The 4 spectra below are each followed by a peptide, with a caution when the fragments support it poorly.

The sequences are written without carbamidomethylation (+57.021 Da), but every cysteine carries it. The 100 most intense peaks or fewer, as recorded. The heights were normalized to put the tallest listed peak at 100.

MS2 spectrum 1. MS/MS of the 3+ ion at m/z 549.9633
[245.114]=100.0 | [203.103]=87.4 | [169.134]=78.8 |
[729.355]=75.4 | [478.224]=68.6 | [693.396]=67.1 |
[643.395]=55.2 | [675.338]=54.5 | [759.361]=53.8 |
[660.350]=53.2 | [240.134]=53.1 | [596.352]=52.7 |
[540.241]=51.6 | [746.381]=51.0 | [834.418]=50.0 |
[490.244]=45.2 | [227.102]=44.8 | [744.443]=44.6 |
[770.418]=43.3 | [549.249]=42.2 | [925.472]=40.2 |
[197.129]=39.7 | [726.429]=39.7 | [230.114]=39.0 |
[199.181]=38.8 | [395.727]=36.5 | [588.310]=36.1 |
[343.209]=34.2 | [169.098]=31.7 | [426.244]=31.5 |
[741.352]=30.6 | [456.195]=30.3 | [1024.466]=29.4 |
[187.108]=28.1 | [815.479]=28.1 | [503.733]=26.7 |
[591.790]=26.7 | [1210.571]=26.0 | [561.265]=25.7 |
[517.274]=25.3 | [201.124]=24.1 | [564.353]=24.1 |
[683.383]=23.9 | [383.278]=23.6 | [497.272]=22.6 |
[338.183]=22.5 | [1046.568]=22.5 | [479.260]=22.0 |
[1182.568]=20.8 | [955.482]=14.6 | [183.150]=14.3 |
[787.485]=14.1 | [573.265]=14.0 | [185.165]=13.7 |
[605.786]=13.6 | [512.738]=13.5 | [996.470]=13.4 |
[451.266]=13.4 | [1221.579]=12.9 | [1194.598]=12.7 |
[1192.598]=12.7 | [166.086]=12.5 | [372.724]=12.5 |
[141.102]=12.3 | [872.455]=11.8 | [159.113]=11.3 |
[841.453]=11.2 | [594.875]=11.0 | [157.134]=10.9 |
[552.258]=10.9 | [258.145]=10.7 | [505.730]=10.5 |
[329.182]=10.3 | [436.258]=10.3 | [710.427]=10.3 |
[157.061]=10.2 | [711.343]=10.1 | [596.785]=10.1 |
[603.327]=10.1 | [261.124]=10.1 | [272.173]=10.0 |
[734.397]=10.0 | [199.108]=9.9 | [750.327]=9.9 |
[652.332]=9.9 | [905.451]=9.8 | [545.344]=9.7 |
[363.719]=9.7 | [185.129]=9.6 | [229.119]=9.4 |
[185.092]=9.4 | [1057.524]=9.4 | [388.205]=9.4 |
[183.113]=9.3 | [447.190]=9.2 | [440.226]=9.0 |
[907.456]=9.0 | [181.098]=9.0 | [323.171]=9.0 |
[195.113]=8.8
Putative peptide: none found

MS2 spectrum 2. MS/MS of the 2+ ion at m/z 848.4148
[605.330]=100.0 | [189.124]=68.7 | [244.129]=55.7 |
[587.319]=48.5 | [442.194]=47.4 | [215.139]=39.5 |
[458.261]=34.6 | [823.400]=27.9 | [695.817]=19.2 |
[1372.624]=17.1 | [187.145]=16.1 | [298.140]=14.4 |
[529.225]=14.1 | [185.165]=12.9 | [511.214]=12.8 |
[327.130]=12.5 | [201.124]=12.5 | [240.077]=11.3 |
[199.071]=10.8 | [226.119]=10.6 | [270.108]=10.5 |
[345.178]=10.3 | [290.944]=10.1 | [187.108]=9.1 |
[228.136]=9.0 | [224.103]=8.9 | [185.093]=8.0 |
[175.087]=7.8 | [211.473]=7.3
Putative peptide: no confident match

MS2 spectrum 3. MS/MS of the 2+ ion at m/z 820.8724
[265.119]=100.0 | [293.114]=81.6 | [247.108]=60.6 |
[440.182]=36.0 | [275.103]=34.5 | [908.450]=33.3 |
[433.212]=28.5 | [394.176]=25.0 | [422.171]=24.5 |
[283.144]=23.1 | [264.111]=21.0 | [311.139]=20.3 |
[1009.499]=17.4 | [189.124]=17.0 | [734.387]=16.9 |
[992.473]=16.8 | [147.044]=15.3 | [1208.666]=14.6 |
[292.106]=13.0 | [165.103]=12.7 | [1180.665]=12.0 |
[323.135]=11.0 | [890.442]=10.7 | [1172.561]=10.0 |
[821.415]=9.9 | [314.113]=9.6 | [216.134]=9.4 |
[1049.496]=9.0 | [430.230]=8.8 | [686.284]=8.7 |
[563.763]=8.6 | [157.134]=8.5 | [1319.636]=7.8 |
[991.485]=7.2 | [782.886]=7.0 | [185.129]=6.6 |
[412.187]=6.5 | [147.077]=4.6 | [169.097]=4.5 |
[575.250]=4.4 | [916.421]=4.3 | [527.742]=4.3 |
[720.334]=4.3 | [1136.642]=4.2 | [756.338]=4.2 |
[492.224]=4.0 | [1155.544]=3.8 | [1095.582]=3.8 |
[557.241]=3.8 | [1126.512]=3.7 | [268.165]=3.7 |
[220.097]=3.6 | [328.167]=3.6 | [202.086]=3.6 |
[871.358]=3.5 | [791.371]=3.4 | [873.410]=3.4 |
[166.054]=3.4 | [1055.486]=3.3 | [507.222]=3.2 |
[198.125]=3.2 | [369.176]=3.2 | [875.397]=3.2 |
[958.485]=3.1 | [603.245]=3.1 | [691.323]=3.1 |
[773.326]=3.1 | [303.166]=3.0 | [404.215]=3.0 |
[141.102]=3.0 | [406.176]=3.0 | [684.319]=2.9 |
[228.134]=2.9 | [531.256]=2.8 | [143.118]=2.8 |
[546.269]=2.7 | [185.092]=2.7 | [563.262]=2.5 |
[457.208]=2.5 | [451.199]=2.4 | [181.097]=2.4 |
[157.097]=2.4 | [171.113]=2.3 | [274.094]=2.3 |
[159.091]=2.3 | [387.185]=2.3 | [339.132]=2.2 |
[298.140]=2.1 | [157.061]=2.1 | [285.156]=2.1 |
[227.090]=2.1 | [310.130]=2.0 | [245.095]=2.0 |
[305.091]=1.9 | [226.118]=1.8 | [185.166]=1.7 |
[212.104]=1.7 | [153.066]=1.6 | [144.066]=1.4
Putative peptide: no reliable match

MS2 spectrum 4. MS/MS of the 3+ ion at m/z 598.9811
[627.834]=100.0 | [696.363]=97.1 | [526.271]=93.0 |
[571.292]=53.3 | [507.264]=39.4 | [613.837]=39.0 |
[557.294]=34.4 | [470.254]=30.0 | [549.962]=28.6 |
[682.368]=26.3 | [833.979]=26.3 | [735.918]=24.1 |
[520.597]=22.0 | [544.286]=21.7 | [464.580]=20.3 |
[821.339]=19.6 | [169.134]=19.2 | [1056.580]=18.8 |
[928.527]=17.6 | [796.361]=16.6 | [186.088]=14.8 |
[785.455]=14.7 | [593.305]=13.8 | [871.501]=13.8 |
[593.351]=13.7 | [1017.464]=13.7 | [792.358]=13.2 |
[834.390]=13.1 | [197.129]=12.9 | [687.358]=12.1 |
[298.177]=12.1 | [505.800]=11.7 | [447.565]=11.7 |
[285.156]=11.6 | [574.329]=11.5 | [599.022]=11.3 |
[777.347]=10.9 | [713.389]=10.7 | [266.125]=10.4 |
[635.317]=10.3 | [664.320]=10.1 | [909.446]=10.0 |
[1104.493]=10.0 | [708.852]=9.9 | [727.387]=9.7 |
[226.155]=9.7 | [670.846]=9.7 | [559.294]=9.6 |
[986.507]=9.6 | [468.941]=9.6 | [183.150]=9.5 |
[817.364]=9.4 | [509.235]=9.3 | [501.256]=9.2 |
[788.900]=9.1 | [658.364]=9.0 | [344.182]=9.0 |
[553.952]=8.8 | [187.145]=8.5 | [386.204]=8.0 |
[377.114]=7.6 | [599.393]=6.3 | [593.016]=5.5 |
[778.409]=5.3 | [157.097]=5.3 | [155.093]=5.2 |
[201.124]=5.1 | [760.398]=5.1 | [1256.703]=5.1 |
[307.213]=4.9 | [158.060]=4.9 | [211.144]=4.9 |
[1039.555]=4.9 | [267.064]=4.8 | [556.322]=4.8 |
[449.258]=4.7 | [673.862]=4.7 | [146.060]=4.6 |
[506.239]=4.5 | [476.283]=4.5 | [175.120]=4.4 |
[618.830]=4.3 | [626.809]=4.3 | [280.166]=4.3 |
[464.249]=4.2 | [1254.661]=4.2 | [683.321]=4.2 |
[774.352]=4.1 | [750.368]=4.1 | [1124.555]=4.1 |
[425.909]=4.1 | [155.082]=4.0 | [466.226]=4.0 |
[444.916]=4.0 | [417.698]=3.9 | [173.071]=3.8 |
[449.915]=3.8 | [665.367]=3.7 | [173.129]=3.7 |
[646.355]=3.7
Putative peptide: no confident match

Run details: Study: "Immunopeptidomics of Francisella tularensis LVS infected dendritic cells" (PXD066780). The study identifies MHC class II peptides from Francisella tularensis presented by mouse bone marrow-derived dendritic cells infected with the LVS strain or its dsbA deletion mutant, with lipopolysaccharide-stimulated uninfected cells as controls. It also compares the proteomes of in vitro cultured LVS and LVS dsbA mutant bacteria by label-free quantitation. No digest: the peptides were measured without adding a protease. Spectrometer: Q Exactive.